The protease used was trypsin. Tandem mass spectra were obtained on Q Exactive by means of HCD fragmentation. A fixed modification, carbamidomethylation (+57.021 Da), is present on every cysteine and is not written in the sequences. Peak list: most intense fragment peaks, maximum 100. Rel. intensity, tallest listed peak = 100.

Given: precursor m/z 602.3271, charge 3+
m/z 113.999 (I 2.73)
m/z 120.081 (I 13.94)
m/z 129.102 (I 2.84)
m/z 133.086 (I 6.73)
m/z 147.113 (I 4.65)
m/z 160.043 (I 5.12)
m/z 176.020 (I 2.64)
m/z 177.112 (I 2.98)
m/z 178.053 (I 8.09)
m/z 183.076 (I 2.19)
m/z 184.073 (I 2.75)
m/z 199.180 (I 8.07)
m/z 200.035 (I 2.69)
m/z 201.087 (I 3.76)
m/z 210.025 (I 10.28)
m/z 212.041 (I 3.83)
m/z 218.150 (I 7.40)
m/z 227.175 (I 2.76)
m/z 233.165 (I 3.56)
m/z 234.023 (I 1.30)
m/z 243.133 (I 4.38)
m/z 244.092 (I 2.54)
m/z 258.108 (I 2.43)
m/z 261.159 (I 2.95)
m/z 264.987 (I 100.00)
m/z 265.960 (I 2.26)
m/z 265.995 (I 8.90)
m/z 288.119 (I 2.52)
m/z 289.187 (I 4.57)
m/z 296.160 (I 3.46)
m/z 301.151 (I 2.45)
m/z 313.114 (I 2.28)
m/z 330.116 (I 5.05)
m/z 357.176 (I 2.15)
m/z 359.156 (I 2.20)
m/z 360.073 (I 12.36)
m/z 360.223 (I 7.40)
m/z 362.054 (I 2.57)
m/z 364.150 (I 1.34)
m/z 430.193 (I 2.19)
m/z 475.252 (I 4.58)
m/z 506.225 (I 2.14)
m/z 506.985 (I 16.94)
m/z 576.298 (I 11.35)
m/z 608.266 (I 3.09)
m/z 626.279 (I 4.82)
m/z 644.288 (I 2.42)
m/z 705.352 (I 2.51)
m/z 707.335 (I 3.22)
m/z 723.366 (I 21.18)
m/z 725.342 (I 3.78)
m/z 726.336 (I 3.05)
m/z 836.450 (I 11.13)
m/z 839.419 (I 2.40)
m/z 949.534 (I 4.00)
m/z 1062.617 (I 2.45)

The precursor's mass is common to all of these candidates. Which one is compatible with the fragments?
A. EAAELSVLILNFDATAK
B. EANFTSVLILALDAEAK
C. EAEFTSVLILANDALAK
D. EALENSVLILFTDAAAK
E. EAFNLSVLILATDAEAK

D
The number of matched b and y ions is 3 for A, 3 for B, 3 for C, 12 for D and 4 for E.

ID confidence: high
Peaks accounted for: 723.366: y7 | 120.081: imm F | 576.298: y6 | 836.450: y8 | 218.150: y2 | 360.223: y4 | 626.279: b6-H2O | 147.113: y1 | 475.252: y5 | 289.187: y3 | 949.534: y9 | 725.342: b7-H2O | 201.087: b2 | 296.160: b3-H2O | 726.336: b7-NH3 | 129.102: y1-H2O | 288.119: internal TDA | 705.352: y7-H2O | 1062.617: y10 | 301.151: internal NSV | 258.108: internal DAA | 644.288: b6 | 839.419: b8-NH3 | 359.156: internal TDAA | 183.076: b2-H2O | 430.193: internal ENSV | 357.176: internal LEN | 364.150: internal FTD